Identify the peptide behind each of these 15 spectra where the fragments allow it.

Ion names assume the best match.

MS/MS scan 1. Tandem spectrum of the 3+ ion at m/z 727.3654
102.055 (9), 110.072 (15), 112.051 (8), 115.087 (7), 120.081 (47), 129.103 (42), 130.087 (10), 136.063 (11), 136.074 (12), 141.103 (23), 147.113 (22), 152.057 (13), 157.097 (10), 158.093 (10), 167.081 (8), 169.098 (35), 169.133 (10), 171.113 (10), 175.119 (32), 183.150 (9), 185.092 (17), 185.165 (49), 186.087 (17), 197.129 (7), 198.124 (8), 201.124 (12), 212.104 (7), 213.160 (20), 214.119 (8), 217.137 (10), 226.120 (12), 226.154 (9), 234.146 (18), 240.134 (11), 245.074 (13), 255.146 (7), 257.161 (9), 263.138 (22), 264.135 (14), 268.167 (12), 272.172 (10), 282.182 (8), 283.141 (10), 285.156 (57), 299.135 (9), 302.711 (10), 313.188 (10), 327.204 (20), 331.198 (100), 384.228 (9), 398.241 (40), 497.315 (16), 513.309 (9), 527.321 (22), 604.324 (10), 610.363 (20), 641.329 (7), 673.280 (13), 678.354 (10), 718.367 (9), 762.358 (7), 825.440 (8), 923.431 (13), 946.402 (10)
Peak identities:
y1-H2O 129.103
y1-NH3 130.087
y1 147.113
y3-H2O++ 157.097
a2 185.165
b2 213.160
int(VGG) 214.119
y2 234.146
int(PAV) 268.167
int(LPA) 282.182
int(VNA) 285.156
y3-H2O 313.188
b3 327.204
y3 331.198
int(VNAV) 384.228
b4 398.241
b5 497.315
y5 527.321
y6-H3PO4 610.363
y8-H3PO4 825.440
y8 923.431
Candidate: IVNAVLPAVGGS[Phospho]VTNT[Phospho]PVPSK, very likely or IVNAVLPAVGGS[Phospho]VT[Phospho]NTPVPSK, long shot
Modified residues: phosphorylation on S12 and phosphorylation on T16; Share of listed intensity explained: 48%; Stretches of unproven order: I1-V2, L6-V13, T14-T16, P17-V18

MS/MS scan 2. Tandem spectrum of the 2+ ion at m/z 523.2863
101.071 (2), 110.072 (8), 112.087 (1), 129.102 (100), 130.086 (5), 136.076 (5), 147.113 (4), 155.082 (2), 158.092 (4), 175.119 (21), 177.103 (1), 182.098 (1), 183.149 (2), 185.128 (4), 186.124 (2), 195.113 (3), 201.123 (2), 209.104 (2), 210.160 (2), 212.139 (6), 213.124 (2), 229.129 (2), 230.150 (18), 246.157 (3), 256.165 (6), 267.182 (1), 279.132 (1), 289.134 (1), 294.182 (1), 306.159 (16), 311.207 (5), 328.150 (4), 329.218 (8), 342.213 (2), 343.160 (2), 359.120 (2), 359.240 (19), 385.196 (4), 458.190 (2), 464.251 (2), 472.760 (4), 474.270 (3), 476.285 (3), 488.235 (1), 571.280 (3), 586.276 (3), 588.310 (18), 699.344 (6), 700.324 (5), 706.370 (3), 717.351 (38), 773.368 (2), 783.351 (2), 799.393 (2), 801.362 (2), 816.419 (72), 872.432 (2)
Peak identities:
immonium R-NH3 112.087
y1-NH3 158.092
y1 175.119
int(LA) 185.128
b2-H2O 212.139
b2-NH3 213.124
y2-NH3 229.129
b2 230.150
y2 246.157
b3-H2O 311.207
b3 329.218
y3-NH3 342.213
int(VEN) 343.160
int(END) 359.120
y3 359.240
int(VEND) 458.190
y8-NH3++ 464.251
y8++ 472.760
y4 474.270
y5-NH3 571.280
y5 588.310
y6-H2O 699.344
y6-NH3 700.324
y6 717.351
y7-NH3 799.393
y7 816.419
Candidate: TKVENDLAR, near certain
Modified residues: none; Share of listed intensity explained: 57%; Stretches of unproven order: none

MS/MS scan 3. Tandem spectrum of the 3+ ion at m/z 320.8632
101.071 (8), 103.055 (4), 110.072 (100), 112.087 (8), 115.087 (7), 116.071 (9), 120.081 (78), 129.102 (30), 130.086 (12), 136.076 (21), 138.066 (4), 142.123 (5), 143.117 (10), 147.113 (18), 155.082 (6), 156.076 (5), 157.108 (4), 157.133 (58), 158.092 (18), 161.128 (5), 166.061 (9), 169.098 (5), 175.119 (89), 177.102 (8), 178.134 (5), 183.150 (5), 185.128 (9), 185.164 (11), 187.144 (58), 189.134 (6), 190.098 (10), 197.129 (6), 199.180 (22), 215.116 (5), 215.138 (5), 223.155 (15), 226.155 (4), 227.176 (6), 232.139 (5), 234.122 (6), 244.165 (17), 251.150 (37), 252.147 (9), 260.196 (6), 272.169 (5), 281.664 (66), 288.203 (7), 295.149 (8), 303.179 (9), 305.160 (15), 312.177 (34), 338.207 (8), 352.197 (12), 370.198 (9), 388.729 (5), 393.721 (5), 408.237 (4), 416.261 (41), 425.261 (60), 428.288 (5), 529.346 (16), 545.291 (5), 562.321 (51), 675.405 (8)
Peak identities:
immonium H 110.072
immonium R-NH3 112.087
y1-H2O 157.108
a2 157.133
y1-NH3 158.092
y1 175.119
b2 185.128
int(LT-CO) 187.144
int(LT-H2O) 197.129
int(LT) 215.138
int(LH-CO) 223.155
int(LH) 251.150
y4++ 281.664
y2-NH3 295.149
y2 312.177
y5++ 338.207
int(TLH) 352.197
y6++ 388.729
y3-NH3 408.237
y3 425.261
y4-NH3 545.291
y4 562.321
y5 675.405
Candidate: ALTLHLHR, near certain
Modified residues: none; Share of listed intensity explained: 58%; Stretches of unproven order: A1-L2

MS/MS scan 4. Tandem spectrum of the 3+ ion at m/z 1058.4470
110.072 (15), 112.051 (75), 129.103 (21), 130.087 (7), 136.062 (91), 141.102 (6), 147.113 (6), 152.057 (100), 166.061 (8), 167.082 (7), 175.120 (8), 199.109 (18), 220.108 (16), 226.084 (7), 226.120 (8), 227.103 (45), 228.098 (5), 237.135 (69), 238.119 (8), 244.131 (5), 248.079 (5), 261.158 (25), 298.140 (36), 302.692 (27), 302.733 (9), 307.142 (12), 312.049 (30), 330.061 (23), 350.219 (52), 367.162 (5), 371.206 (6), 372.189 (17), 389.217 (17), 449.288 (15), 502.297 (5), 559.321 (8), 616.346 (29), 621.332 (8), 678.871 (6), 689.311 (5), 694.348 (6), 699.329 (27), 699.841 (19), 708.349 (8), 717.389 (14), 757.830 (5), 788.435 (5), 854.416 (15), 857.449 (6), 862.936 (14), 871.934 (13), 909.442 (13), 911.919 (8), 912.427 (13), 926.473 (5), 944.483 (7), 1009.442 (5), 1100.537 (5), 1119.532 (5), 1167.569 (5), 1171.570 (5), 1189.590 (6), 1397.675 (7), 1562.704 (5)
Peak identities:
immonium H 110.072
y1-H2O 129.103
y1-NH3 130.087
y1 147.113
b2 237.135
y2-NH3 244.131
y2 261.158
int(APE) 298.140
b3 350.219
y3-H2O 371.206
y3-NH3 372.189
y3 389.217
b4 449.288
y4 502.297
y5 559.321
y6 616.346
b6 621.332
y15-H3PO4++ 708.349
y7 717.389
y8 788.435
y9-H3PO4 857.449
b9 909.442
y10-H3PO4 944.483
y13-H3PO4 1189.590
b17-H3PO4 1562.704
Candidate: VHLVGDSNSNSGSAS[Phospho]PAPEASSSS[Phospho]ATGGIQNK, long shot or VHLVGDSNSNSGSAS[Phospho]PAPEASSS[Phospho]SATGGIQNK, long shot or VHLVGDSNSNSGSAS[Phospho]PAPEAS[Phospho]SSSATGGIQNK, long shot or VHLVGDSNSNSGSAS[Phospho]PAPEASS[Phospho]SSATGGIQNK, long shot

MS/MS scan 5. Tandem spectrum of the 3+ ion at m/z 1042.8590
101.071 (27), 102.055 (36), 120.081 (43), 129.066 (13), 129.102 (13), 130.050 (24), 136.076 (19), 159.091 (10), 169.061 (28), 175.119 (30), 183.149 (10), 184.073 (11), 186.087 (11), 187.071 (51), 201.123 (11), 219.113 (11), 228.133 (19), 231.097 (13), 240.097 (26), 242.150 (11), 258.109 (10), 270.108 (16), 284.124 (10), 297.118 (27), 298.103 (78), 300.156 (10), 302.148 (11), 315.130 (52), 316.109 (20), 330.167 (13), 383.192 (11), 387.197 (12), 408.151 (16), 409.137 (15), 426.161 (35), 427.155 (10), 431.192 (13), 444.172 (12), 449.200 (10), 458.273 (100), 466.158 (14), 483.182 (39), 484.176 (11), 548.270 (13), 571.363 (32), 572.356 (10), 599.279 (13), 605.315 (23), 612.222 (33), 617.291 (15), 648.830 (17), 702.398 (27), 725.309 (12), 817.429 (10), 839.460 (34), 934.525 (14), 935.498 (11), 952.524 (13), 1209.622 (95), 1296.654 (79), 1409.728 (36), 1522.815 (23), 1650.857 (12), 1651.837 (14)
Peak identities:
immonium Q 101.071
a1 102.055
immonium F 120.081
b2-H2O 169.061
y1 175.119
int(QG) 186.087
b2 187.071
int(LS) 201.123
int(FA) 219.113
int(VQ) 228.133
int(TE) 231.097
int(EQ-H2O) 240.097
int(QL) 242.150
int(EQ) 258.109
int(GEQ-H2O) 297.118
b3-H2O 298.103
int(GEL) 300.156
int(GEQ) 315.130
b3 316.109
int(ELS) 330.167
b4-H2O 426.161
b4 444.172
int(FATE) 449.200
y4 458.273
b5-H2O 483.182
b5-NH3 484.176
y9-NH3++ 548.270
y5 571.363
y10++ 605.315
b6-H2O 612.222
y11++ 648.830
y6 702.398
b7-H2O 725.309
y14-NH3++ 817.429
y7 839.460
y8-H2O 934.525
y8-NH3 935.498
y8 952.524
y10 1209.622
y11 1296.654
y12 1409.728
y13 1522.815
y14 1650.857
Candidate: EGEQGELSVFATEVQLLSPC[Carbamidomethyl]LHMLPSVR, near certain
Modified residues: carbamidomethylation on C20; Share of listed intensity explained: 81%; Stretches of unproven order: E1-G2, G5-V14, P19-C20, P25-V27

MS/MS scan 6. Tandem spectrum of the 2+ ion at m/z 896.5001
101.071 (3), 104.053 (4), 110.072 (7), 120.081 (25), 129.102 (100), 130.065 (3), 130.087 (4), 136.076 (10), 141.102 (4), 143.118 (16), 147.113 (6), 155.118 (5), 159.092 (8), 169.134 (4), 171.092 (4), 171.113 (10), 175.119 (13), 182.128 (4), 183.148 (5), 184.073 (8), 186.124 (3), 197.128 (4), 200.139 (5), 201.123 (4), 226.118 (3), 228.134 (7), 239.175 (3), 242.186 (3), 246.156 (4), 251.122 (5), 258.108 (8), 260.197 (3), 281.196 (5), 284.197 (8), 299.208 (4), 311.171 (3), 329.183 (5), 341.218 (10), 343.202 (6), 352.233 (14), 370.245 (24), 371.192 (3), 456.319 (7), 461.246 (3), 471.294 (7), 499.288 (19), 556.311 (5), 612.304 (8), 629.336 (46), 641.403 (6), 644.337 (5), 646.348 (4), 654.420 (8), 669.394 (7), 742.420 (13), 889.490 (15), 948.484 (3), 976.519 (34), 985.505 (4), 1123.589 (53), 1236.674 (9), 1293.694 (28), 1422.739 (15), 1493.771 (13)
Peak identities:
immonium F 120.081
a2 143.118
b2 171.113
y1 175.119
int(KA) 200.139
int(LK) 242.186
y2 246.156
int(AEG) 258.108
b3-H2O 281.196
b3 299.208
int(KAE-H2O) 311.171
int(KAE) 329.183
b4-H2O 352.233
b4 370.245
int(AEGI) 371.192
y4 461.246
a5 471.294
b5 499.288
b6 556.311
y6-NH3 612.304
y6 629.336
a7 641.403
b7 669.394
y7 742.420
y8 889.490
y9 976.519
y10 1123.589
y11 1236.674
y12 1293.694
y13 1422.739
y14 1493.771
Candidate: GLKAEGIFSFLPATNAR, very likely
Modified residues: none; Share of listed intensity explained: 61%; Stretches of unproven order: G1-L2, P12-A13, T14-N15

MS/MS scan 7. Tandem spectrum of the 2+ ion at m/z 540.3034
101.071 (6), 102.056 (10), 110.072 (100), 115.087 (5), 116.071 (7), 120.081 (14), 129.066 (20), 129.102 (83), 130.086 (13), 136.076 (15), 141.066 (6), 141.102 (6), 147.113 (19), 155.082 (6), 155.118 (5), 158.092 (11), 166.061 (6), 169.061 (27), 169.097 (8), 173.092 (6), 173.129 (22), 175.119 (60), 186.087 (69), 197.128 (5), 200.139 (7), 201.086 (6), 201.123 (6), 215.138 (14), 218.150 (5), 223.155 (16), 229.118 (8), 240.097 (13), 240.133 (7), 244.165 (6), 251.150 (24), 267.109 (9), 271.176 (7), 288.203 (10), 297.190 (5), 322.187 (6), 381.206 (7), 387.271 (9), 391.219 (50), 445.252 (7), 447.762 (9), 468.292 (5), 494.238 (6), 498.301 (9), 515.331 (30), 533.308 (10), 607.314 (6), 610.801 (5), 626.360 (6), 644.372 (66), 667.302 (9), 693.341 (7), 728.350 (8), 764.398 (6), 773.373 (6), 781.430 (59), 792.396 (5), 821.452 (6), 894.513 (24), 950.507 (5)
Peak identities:
immonium Q 101.071
immonium E 102.056
immonium H 110.072
a2 158.092
b2-NH3 169.061
y1 175.119
b2 186.087
int(LH-CO) 223.155
int(LH) 251.150
int(HE) 267.109
a3 271.176
y2 288.203
y3 387.271
y6++ 391.219
y7++ 447.762
int(HEQV) 494.238
y4-NH3 498.301
y4 515.331
y5-H2O 626.360
y5 644.372
y6-NH3 764.398
y6 781.430
b7 792.396
y7 894.513
Candidate: GQLHEQVIR, near certain
Modified residues: none; Share of listed intensity explained: 61%; Stretches of unproven order: G1-Q2

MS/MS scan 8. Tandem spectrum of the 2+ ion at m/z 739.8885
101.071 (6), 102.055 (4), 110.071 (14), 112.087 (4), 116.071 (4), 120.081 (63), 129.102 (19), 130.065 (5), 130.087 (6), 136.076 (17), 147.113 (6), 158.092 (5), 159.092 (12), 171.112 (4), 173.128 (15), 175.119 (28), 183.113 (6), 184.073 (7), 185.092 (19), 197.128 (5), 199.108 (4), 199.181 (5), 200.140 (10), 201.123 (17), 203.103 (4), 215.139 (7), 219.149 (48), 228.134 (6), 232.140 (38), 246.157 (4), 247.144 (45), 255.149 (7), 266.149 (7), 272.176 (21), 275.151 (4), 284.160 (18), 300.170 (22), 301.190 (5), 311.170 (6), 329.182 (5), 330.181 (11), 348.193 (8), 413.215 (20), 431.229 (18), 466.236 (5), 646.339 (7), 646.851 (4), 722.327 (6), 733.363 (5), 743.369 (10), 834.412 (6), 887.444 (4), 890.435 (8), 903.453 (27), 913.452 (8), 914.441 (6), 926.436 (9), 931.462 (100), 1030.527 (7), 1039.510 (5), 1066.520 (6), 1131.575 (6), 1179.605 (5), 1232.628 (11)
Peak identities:
immonium E 102.055
immonium R-NH3 112.087
immonium Y 136.076
y1-NH3 158.092
immonium W 159.092
y1 175.119
y2 246.157
a2 272.176
b2 300.170
y12++ 646.851
y9 903.453
y10 1066.520
y11 1179.605
Candidate: WLLYPGISSSEAR, near certain
Modified residues: none; Share of listed intensity explained: 19%; Stretches of unproven order: P5-E11

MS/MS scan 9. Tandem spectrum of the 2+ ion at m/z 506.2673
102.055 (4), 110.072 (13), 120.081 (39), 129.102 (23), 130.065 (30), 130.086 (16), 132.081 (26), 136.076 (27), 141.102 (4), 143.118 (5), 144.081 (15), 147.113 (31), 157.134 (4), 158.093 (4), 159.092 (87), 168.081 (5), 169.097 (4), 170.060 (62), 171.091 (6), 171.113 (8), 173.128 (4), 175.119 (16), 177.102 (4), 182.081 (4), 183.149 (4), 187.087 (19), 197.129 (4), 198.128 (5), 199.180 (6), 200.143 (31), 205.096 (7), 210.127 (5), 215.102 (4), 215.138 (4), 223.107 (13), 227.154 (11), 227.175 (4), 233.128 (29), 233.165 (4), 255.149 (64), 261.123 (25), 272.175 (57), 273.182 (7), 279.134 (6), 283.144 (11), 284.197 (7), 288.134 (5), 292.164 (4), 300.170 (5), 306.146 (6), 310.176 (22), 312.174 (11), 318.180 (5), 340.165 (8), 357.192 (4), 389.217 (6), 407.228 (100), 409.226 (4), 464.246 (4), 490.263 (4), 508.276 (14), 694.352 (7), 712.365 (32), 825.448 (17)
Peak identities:
immonium F 120.081
y1-H2O 129.102
y1-NH3 130.086
immonium Y 136.076
int(LG-CO) 143.118
y1 147.113
immonium W 159.092
int(LG) 171.113
int(GF-CO) 177.102
int(GF) 205.096
int(PY-CO) 233.128
int(PY) 261.123
a2 272.175
int(GFT-H2O) 288.134
y2-H2O 292.164
b2 300.170
int(GFT) 306.146
y2 310.176
int(LGF) 318.180
b3 357.192
y3-H2O 389.217
y3 407.228
y4-H2O 490.263
y4 508.276
y6-H2O 694.352
y6 712.365
y7 825.448
Candidate: WLGFTPYK, near certain
Modified residues: none; Share of listed intensity explained: 57%; Stretches of unproven order: none

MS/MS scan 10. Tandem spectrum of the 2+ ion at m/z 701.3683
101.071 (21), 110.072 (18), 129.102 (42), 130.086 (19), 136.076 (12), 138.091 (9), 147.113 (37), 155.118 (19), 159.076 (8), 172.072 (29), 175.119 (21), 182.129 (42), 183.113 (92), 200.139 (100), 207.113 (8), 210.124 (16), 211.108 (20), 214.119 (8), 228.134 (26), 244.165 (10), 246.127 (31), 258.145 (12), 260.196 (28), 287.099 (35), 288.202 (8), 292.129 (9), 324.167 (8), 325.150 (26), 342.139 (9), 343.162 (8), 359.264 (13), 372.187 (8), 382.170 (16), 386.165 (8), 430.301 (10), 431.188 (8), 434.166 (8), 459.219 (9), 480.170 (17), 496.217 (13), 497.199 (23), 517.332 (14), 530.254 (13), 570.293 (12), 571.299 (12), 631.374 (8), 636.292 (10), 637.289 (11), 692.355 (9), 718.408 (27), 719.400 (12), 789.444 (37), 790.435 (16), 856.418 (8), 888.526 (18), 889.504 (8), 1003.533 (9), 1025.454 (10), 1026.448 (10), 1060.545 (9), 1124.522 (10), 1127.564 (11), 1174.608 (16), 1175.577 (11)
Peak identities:
a1 101.071
y1-H2O 129.102
y1-NH3 130.086
y1 147.113
int(AS) 159.076
int(NG) 172.072
a2 200.139
b2-H2O 210.124
b2-NH3 211.108
int(VN) 214.119
b2 228.134
int(VAS) 258.145
y2 260.196
int(NGD) 287.099
b3-H2O 324.167
b3-NH3 325.150
int(GDVA) 343.162
y3 359.264
int(VASN) 372.187
b4-NH3 382.170
int(VNGD) 386.165
y4 430.301
b5-H2O 496.217
b5-NH3 497.199
y5 517.332
y6 631.374
precursor-H2O++ 692.355
y7 718.408
y8 789.444
y10 1003.533
b11-H2O 1025.454
b11-NH3 1026.448
b12-H2O 1124.522
y12 1174.608
Candidate: QVNGDVASNSAVIK, near certain
Modified residues: none; Share of listed intensity explained: 59%; Stretches of unproven order: Q1-V2, N3-G4, D5-V6

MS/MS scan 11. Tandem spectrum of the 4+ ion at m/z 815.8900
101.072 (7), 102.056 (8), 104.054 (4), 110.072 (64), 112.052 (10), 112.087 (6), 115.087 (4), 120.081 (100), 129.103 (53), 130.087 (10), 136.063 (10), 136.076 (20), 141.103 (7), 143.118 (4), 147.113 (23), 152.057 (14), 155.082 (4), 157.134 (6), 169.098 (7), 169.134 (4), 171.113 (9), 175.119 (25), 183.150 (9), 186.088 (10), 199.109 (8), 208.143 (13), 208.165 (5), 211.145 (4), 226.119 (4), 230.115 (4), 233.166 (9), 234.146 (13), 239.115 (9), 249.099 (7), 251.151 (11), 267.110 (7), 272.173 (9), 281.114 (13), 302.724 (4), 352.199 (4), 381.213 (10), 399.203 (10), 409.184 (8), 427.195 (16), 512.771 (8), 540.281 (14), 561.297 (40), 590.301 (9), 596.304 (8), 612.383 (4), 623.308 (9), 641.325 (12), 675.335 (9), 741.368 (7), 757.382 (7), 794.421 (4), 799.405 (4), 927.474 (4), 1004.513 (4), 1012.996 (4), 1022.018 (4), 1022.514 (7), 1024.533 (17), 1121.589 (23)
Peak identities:
immonium Q 101.072
immonium H 110.072
immonium R-NH3 112.087
immonium F 120.081
y1-H2O 129.103
y1-NH3 130.087
y1 147.113
int(TP-CO) 171.113
int(TP) 199.109
int(TQ) 230.115
y2 234.146
int(TH) 239.115
int(HL) 251.151
int(THL) 352.199
y3 381.213
a4 399.203
b4-H2O 409.184
b4 427.195
y10++ 512.771
b5 540.281
y11++ 561.297
b6-H2O 623.308
b6 641.325
y9 927.474
y10 1024.533
y11 1121.589
Candidate: STTHLTPT[Phospho]PSRPSTQHGATTPPTGSSTLFSK, long shot or STTHLTPTPSRPSTQHGATT[Phospho]PPTGSSTLFSK, long shot or STTHLTPTPSRPSTQHGAT[Phospho]TPPTGSSTLFSK, long shot or STTHLTPTPSRPS[Phospho]TQHGATTPPTGSSTLFSK, long shot

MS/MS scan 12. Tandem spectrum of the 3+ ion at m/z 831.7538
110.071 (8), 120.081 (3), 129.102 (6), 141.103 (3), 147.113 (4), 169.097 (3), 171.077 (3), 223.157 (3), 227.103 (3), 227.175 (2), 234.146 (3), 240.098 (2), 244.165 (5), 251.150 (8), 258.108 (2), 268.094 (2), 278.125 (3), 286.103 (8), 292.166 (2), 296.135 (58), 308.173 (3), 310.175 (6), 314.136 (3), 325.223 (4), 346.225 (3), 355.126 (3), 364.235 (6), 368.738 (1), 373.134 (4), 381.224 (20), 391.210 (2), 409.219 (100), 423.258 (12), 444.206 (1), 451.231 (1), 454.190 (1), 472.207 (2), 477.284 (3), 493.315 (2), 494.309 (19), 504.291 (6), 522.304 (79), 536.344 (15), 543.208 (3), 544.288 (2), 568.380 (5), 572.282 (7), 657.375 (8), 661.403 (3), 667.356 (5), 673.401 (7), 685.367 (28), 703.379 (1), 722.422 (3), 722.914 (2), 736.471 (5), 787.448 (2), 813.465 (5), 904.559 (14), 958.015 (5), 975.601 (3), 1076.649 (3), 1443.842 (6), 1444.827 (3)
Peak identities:
y1-H2O 129.102
y1 147.113
y2 244.165
b3-H2O 286.103
y7++ 368.738
b4-H2O 373.134
y5 568.380
y15++ 722.422
y7 736.471
y9 904.559
y20++ 958.015
y10 975.601
y11 1076.649
y15 1443.842
Candidate: DSTSSTPESSAPAAQTAPAPAPVKPK, very likely
Modified residues: none; Share of listed intensity explained: 13%; Stretches of unproven order: D1-T6, P7-A11, P12-Q15, P18-A19, P20-A21, P22-K24

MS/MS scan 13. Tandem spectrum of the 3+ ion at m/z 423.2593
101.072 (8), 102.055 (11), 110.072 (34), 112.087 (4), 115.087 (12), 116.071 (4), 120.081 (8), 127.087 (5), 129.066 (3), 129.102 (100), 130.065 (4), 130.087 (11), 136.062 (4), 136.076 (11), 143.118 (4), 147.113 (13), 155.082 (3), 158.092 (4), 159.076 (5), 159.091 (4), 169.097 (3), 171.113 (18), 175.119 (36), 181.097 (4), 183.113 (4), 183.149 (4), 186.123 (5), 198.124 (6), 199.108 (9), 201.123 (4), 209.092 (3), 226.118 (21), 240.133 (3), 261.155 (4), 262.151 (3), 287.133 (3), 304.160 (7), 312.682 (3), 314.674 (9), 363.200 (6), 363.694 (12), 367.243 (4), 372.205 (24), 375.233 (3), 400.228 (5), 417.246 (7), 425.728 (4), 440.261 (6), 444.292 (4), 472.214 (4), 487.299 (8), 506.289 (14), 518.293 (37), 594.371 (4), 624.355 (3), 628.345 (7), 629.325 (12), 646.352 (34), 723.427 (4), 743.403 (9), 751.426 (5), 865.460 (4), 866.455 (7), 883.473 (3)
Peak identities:
immonium R-NH3 112.087
b2++ 129.102
y1-NH3 130.087
y1 147.113
immonium W 159.091
y2 261.155
int(PIR) 367.243
y8++ 506.289
int(PIRPTW) 751.426
Candidate: KKPIRPTWNK, very likely
Modified residues: none; Share of listed intensity explained: 25%; Stretches of unproven order: P3-W8

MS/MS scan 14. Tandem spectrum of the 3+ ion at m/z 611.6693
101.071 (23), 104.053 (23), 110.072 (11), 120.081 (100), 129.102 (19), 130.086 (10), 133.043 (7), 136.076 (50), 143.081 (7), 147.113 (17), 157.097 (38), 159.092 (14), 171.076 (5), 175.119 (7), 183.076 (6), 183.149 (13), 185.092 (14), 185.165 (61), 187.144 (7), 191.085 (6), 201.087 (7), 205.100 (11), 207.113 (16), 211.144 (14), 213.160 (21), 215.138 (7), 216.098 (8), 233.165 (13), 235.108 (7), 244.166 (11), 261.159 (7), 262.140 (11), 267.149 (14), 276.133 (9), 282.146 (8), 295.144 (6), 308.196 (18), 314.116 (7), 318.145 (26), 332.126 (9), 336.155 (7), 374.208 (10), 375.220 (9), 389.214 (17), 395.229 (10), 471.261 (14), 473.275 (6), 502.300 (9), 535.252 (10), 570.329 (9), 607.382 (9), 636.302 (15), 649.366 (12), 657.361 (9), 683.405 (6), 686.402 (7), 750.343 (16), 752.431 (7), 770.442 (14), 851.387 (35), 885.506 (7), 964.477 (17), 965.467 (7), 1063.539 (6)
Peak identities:
y1-H2O 129.102
y1-NH3 130.086
immonium C(cam) 133.043
immonium Y 136.076
y1 147.113
a2 185.165
b2 213.160
y2 262.140
int(SPP) 282.146
int(PPL) 308.196
int(PLY) 374.208
y3 375.220
int(SPPL) 395.229
int(PPLY) 471.261
int(PLYV) 473.275
y4 535.252
int(PPLYV) 570.329
b6 607.382
y5 636.302
y6 750.343
b7-H2O 752.431
b7 770.442
y7 851.387
y8 964.477
y9 1063.539
Candidate: LVSPPLYVLTNTC[Carbamidomethyl]LDK, near certain
Modified residues: carbamidomethylation on C13; Share of listed intensity explained: 44%; Stretches of unproven order: L1-V2, S3-L6

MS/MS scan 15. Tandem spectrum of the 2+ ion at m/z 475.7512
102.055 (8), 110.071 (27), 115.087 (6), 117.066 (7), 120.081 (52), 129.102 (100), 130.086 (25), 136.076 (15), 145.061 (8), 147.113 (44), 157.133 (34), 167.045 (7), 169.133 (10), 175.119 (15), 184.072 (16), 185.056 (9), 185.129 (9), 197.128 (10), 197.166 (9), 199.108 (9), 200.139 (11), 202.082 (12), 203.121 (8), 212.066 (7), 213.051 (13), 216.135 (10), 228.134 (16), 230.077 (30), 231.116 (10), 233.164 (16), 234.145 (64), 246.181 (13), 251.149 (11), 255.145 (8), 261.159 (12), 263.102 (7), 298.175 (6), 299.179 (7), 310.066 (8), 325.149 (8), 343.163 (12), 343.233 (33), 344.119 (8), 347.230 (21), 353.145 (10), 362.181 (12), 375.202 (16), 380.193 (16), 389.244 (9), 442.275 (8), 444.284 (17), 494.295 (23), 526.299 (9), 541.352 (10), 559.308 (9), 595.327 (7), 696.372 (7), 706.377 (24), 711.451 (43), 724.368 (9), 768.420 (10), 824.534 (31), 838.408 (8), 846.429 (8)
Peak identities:
immonium F 120.081
y1-H2O 129.102
y1-NH3 130.086
y1 147.113
a2 202.082
b2-H2O 212.066
b2-NH3 213.051
y2-H2O 216.135
b2 230.077
y2 234.145
int(DNI) 343.163
b3 344.119
y3 347.230
int(NIF) 375.202
y4 494.295
Candidate: NDNIFISK, near certain
Modified residues: none; Share of listed intensity explained: 41%; Stretches of unproven order: N1-D2

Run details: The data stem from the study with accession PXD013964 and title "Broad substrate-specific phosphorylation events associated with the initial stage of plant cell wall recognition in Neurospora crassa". The sample under study is from Neurospora crassa. enzyme=trypsin. Tandem mass spectra were obtained on Q Exactive.